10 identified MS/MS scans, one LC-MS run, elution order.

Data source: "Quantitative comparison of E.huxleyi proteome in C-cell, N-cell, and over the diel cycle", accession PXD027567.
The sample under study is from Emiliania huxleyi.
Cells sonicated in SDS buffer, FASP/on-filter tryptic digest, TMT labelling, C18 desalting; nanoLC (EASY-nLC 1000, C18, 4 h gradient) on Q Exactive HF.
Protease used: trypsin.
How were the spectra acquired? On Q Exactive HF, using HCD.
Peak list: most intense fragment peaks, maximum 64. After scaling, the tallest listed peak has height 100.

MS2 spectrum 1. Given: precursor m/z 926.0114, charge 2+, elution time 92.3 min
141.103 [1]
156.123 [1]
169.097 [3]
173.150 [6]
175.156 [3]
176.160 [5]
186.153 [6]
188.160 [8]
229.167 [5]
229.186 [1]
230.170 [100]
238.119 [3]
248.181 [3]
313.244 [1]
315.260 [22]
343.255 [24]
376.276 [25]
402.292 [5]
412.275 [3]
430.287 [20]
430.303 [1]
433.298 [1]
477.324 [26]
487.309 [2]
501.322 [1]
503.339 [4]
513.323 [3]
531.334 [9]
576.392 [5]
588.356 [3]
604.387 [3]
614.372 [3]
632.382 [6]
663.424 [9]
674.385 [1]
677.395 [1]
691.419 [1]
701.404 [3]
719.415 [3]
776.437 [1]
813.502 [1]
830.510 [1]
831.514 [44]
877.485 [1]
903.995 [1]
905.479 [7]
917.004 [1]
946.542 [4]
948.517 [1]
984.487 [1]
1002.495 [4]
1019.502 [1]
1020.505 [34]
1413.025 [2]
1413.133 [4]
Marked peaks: {"y1 +K[+229.1629]": 376.276, "y2 +T": 477.324, "y3 +V": 576.392, "y4 +S": 663.424, "y6 +PA": 831.514, "y7 +D": 946.542, "b1 +[+229.1629]-L": 343.255, "b2 +S": 430.287, "b3 +T": 531.334, "b4 +T": 632.382, "b5 +S": 719.415, "b6 +G": 776.437, "b7 +E": 905.479, "b8 +D": 1020.505, "y6-H2O": 813.502, "b2-H2O": 412.275, "b3-H2O": 513.323, "b4-H2O": 614.372, "b5-H2O": 701.404, "b8-H2O": 1002.495, "a1": 315.260, "a2": 402.292, "a3": 503.339, "a4": 604.387, "a5": 691.419, "a7": 877.485, "p-H2O^2+": 917.004, "int. PA-CO": 141.103, "int. PA": 169.097, "whole tag": 230.170}
Peptide call: [+229.1629]-LSTTSGEDPASVTK[+229.1629] [0.99]
Error: +2.4 ppm

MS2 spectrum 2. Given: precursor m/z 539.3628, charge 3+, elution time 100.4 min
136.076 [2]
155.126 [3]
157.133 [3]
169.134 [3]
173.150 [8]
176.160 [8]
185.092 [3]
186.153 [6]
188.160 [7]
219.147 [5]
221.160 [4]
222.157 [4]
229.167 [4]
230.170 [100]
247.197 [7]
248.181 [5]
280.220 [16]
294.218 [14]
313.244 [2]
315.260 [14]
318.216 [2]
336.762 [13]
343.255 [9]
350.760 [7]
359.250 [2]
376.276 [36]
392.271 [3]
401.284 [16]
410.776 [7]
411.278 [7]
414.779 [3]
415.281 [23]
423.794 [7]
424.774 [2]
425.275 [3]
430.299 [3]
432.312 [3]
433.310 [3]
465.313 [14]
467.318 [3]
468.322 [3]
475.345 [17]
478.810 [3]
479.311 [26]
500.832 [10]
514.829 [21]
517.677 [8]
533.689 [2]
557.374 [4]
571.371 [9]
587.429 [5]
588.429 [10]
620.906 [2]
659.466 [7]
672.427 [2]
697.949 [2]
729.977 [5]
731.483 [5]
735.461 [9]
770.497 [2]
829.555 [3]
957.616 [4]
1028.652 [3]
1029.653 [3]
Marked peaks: {"y1 +K[+229.1629]": 376.276, "y2 +V": 475.345, "y3 +L": 588.429, "y4 +A": 659.466, "y7 +LEQ": 1029.653, "b1 +[+229.1629]-K[+229.1629]": 587.429, "b1^2+": 294.218, "b2^2+ +L": 350.760, "b3 +E": 829.555, "b3^2+": 415.281, "b4 +Q": 957.616, "b4^2+": 479.311, "b5 +A": 1028.652, "b5^2+": 514.829, "b6^2+ +L": 571.371, "b7^2+ +V": 620.906, "y1-NH3": 359.250, "y5-NH3": 770.497, "p-NH3^3+": 533.689, "whole tag": 230.170}
Peptide call: [+229.1629]-K[+229.1629]LEQALVK[+229.1629] [0.99]
Error: +1.5 ppm

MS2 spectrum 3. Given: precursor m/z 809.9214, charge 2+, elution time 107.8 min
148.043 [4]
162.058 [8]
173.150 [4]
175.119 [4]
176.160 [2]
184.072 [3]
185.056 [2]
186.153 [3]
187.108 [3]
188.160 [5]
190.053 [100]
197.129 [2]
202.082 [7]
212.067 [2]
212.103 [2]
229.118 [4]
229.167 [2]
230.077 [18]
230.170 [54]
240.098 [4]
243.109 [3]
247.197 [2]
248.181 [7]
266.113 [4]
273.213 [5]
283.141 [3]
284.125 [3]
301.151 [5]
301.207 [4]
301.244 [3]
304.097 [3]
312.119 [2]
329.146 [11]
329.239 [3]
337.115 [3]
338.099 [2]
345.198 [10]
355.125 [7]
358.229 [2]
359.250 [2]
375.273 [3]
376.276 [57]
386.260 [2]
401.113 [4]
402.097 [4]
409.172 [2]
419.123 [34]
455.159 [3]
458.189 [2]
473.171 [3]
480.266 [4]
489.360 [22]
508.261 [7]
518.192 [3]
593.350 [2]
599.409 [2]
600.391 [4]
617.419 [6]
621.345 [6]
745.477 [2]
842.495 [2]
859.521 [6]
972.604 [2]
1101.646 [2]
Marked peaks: {"y1 +K[+229.1629]": 376.276, "y2 +I": 489.360, "y3 +Q": 617.419, "y4 +Q": 745.477, "y5 +N": 859.521, "y6 +I": 972.604, "y7 +E": 1101.646, "b1 +[+42.0106]-M[+15.9949]": 190.053, "b2 +N": 304.097, "b3 +D": 419.123, "b4 +V": 518.192, "y1-NH3": 359.250, "y3-H2O": 599.409, "y3-NH3": 600.391, "y5-NH3": 842.495, "b2-CH4SO": 240.098, "b3-CH4SO": 355.125, "b3-H2O": 401.113, "b3-NH3": 402.097, "a1": 162.058, "int. ND-CO": 202.082, "int. VE": 229.118, "int. ND": 230.077, "int. NQ": 243.109, "int. NDV": 329.146, "int. NDVE": 458.189, "whole tag": 230.170}
Peptide call: [+42.0106]-M[+15.9949]NDVEINQQIK[+229.1629] [0.99]
Error: +2.9 ppm

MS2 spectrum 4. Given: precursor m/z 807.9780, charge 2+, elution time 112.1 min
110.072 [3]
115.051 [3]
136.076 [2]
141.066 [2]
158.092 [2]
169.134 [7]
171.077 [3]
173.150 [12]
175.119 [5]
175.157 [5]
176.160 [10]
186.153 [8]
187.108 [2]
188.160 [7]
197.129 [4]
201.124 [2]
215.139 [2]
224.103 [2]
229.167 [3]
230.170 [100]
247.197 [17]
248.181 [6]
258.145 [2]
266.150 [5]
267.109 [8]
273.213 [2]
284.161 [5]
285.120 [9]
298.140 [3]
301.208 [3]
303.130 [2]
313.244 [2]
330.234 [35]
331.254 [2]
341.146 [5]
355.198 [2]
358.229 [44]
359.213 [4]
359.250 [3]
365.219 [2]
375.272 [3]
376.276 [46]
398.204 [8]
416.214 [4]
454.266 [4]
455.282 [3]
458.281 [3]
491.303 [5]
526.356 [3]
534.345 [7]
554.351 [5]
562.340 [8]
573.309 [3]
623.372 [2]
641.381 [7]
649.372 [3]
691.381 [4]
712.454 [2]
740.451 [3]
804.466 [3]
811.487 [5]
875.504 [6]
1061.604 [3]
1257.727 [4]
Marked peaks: {"y1 +K[+229.1629]": 376.276, "y2 +D": 491.303, "y3 +A": 562.340, "y4 +E": 691.381, "y5 +I": 804.466, "y6 +A": 875.504, "y8 +SV": 1061.604, "y10 +PV": 1257.727, "b1 +[+229.1629]-Q": 358.229, "b2 +P": 455.282, "b3 +V": 554.351, "b4 +S": 641.381, "b5 +V": 740.451, "b6 +A": 811.487, "y1-NH3": 359.250, "b4-H2O": 623.372, "a1": 330.234, "a3": 526.356, "a5": 712.454, "int. SVA": 258.145, "int. PVS-H2O": 266.150, "int. PVS": 284.161, "int. PVSVA": 454.266, "whole tag": 230.170}
Peptide call: [+229.1629]-QPVSVAIEADK[+229.1629] [0.99]
Error: +1.3 ppm

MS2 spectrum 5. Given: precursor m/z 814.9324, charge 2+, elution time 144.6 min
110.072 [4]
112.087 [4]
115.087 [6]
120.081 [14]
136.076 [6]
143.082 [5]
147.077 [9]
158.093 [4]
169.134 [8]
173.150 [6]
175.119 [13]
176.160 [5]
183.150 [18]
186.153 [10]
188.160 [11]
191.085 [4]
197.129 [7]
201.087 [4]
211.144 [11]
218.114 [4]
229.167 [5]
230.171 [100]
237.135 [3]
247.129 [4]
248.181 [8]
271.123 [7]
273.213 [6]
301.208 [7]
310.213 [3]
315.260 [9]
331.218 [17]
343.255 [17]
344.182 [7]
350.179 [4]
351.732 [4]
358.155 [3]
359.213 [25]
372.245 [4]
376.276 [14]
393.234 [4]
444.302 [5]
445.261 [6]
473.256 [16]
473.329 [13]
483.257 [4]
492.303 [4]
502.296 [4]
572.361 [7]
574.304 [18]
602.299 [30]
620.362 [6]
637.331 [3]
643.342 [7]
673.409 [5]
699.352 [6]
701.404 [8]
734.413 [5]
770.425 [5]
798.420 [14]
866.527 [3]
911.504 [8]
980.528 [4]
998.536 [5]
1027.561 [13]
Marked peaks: {"y2 +LD": 247.129, "y3 +P": 344.182, "y9": 1027.561, "b1 +[+229.1629]-E": 359.213, "b2 +N": 473.256, "b3 +E": 602.299, "b4 +P": 699.352, "b5 +V": 798.420, "b6 +L": 911.504, "b7 +S": 998.536, "b9^2+ +MR": 643.342, "y4-NH3": 483.257, "b7-H2O": 980.528, "a1": 331.218, "a2": 445.261, "a3": 574.304, "a5": 770.425, "int. PVL": 310.213, "Imm-R-NH3": 112.087, "whole tag": 230.171}
Peptide call: [+229.1629]-ENEPVLSMRPLD [0.99]
Error: +3.7 ppm

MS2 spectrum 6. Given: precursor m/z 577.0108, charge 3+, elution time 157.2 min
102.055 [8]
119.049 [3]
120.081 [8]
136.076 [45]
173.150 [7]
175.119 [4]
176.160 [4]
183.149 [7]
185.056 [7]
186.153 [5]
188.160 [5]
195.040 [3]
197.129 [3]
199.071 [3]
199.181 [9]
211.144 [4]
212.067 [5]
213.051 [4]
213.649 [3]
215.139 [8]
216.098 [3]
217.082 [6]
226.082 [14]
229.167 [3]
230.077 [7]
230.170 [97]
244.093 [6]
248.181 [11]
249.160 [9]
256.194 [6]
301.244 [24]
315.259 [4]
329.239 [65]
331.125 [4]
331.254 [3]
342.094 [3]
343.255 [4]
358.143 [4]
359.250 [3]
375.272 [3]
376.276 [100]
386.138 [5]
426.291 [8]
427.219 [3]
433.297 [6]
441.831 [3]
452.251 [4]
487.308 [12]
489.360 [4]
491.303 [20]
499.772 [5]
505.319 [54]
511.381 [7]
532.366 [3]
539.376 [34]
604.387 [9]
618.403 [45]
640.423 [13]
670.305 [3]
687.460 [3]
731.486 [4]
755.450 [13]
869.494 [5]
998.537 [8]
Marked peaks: {"y1 +K[+229.1629]": 376.276, "y2 +E": 505.319, "y3 +I": 618.403, "y4 +I": 731.486, "b1 +[+229.1629]-V": 329.239, "b2 +P": 426.291, "b3 +I": 539.376, "b4 +T": 640.423, "b5 +D": 755.450, "b6 +N": 869.494, "b7 +E": 998.537, "y1-NH3": 359.250, "y2-H2O": 487.308, "a1": 301.244, "a3": 511.381, "int. PI-CO": 183.149, "int. IT-H2O": 197.129, "int. TD-H2O": 199.071, "int. PI": 211.144, "int. IT": 215.139, "int. NE-CO": 216.098, "int. TD": 217.082, "int. NE-H2O": 226.082, "int. DN": 230.077, "int. NE": 244.093, "int. TDN": 331.125, "int. PITD": 427.219, "int. PITDNE": 670.305, "Imm-E": 102.055, "whole tag": 230.170}
Peptide call: [+229.1629]-VPITDNEIIEK[+229.1629] [0.99]
Error: +1.8 ppm

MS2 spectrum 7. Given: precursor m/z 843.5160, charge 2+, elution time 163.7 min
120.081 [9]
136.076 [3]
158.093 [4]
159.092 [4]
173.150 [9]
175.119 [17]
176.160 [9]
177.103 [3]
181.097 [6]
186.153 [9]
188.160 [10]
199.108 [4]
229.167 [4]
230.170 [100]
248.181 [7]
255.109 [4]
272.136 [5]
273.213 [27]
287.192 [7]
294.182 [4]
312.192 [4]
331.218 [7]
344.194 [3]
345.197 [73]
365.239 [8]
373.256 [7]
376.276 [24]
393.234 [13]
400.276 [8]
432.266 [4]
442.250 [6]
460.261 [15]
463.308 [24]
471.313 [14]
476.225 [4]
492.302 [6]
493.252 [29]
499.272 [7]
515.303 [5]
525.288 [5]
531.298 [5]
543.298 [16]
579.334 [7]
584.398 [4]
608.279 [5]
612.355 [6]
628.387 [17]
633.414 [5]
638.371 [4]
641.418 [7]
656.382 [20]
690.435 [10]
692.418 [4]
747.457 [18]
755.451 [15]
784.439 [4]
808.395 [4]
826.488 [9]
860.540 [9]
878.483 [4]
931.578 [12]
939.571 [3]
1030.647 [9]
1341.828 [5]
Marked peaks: {"y1 +K[+229.1629]": 376.276, "y2 +S": 463.308, "y4 +GI": 633.414, "y5 +G": 690.435, "y6 +G": 747.457, "y7 +L": 860.540, "y8 +A": 931.578, "y9 +V": 1030.647, "y12 +PTI": 1341.828, "b1 +[+229.1629]-D": 345.197, "b2 +P": 442.250, "b3 +T": 543.298, "b4 +I": 656.382, "b5 +V": 755.451, "b6 +A": 826.488, "b7 +L": 939.571, "b3-H2O": 525.288, "b4-H2O": 638.371, "a3": 515.303, "a4": 628.387, "int. PTI-H2O": 294.182, "int. PTI": 312.192, "whole tag": 230.170}
Peptide call: [+229.1629]-DPTIVALGGGISK[+229.1629] [0.99]
Error: +2.7 ppm

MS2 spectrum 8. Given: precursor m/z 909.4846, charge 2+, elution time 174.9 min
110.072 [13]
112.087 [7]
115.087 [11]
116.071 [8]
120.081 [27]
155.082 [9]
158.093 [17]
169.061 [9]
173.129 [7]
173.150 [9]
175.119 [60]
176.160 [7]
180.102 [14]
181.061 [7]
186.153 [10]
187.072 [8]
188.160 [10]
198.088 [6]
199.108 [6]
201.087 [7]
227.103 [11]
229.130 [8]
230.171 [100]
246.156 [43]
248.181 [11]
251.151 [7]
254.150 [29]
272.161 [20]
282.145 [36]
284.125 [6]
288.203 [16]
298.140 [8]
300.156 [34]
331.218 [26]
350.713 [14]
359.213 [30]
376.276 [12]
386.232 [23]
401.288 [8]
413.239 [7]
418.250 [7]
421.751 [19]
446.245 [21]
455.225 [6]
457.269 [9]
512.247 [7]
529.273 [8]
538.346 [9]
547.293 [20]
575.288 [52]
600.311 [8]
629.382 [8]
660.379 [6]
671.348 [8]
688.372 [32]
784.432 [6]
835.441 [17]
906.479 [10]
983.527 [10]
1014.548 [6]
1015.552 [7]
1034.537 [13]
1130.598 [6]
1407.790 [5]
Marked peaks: {"y1 +R": 175.119, "y2 +A": 246.156, "y5 +GPE": 529.273, "y6 +A": 600.311, "y7 +A": 671.348, "y8 +L": 784.432, "y10 +AQ": 983.527, "y11 +F": 1130.598, "b1 +[+229.1629]-E": 359.213, "b2 +S": 446.245, "b3 +E": 575.288, "b4 +L": 688.372, "b5 +F": 835.441, "b6 +A": 906.479, "b7 +Q": 1034.537, "y1-NH3": 158.093, "y2-NH3": 229.130, "y4-NH3": 455.225, "y5-NH3": 512.247, "a1": 331.218, "a2": 418.250, "a3": 547.293, "a4": 660.379, "int. GP": 155.082, "int. PE-CO": 199.108, "int. EA": 201.087, "int. PE": 227.103, "int. GPE": 284.125, "int. PEA": 298.140, "Imm-R-NH3": 112.087, "Imm-F": 120.081, "whole tag": 230.171}
Peptide call: [+229.1629]-ESELFAQLAAGPEAR [0.99]
Error: +1.3 ppm

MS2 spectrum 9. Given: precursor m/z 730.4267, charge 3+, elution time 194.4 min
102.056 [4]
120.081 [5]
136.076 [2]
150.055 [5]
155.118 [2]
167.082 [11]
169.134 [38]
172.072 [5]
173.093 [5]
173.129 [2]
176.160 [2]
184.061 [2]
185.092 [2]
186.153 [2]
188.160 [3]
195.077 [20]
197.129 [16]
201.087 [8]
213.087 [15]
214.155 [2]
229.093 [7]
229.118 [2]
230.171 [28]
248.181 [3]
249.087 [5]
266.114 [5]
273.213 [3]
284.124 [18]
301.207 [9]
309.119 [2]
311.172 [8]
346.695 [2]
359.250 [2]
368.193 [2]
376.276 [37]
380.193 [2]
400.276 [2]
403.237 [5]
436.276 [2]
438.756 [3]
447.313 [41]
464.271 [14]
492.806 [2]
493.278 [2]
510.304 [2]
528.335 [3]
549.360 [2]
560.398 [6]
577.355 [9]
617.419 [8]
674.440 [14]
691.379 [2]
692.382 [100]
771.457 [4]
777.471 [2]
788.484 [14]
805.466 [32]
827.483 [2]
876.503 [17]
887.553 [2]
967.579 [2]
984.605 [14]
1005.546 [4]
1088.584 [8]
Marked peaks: {"y1 +K[+229.1629]": 376.276, "y2 +A": 447.313, "y3 +L": 560.398, "y4 +G": 617.419, "y5 +G": 674.440, "y6 +N": 788.484, "y7 +V": 887.553, "y8 +P": 984.605, "y8^2+": 492.806, "b1 +[+229.1629]-A": 301.207, "b2 +Y": 464.271, "b3 +I": 577.355, "b4 +D": 692.382, "b5 +I": 805.466, "b6 +A": 876.503, "b7 +E": 1005.546, "y1-NH3": 359.250, "y6-NH3": 771.457, "y8-NH3": 967.579, "b8-H2O": 1088.584, "a1": 273.213, "a2": 436.276, "a3": 549.360, "a5": 777.471, "int. VP-CO": 169.134, "int. NG": 172.072, "int. AE-CO": 173.093, "int. VP": 197.129, "int. AE": 201.087, "int. NGG": 229.093, "int. ID": 229.118, "int. PVN": 311.172, "int. PVNG": 368.193, "Imm-E": 102.056, "Imm-Y": 136.076, "whole tag": 230.171}
Peptide call: [+229.1629]-AYIDIAETVPVNGGLAK[+229.1629] [0.99]
Error: +3.4 ppm

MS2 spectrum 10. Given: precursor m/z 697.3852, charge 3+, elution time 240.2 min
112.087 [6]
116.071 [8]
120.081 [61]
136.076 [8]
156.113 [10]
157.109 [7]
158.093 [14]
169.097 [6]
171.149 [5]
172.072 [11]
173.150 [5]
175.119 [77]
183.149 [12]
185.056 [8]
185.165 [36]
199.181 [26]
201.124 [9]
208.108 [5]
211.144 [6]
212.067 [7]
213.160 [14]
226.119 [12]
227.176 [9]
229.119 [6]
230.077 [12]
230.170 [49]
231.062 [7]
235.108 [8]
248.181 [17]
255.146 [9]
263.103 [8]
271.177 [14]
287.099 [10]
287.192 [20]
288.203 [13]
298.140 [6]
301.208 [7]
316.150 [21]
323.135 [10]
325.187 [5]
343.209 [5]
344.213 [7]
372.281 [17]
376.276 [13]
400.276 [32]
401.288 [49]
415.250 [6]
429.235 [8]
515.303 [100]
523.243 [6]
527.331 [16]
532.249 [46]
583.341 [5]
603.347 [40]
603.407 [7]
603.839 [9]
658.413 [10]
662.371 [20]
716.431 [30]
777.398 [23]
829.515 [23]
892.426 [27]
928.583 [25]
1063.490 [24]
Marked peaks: {"y1 +R": 175.119, "y2 +L": 288.203, "y3 +L": 401.288, "y5 +SD": 603.347, "y6 +I": 716.431, "y7 +L": 829.515, "y8 +V": 928.583, "b1 +[+229.1629]-G": 287.192, "b2 +I": 400.276, "b3 +D": 515.303, "b4 +F": 662.371, "b5 +D": 777.398, "b6 +D": 892.426, "b8 +NG": 1063.490, "y1-H2O": 157.109, "y1-NH3": 158.093, "y2-NH3": 271.177, "a2": 372.281, "int. NG": 172.072, "int. VL-CO": 185.165, "int. LI-CO": 199.181, "int. IS": 201.124, "int. VL": 213.160, "int. LI": 227.176, "int. ID": 229.119, "int. DN": 230.077, "int. DD": 231.062, "int. DF-CO": 235.108, "int. DF": 263.103, "int. DNG": 287.099, "int. ISD-H2O": 298.140, "int. ISD": 316.150, "int. LISD": 429.235, "Imm-R-NH3": 112.087, "Imm-F": 120.081, "whole tag": 230.170}
Peptide call: [+229.1629]-GIDFDDNGVVLISDLLR [0.99]
Error: +3.8 ppm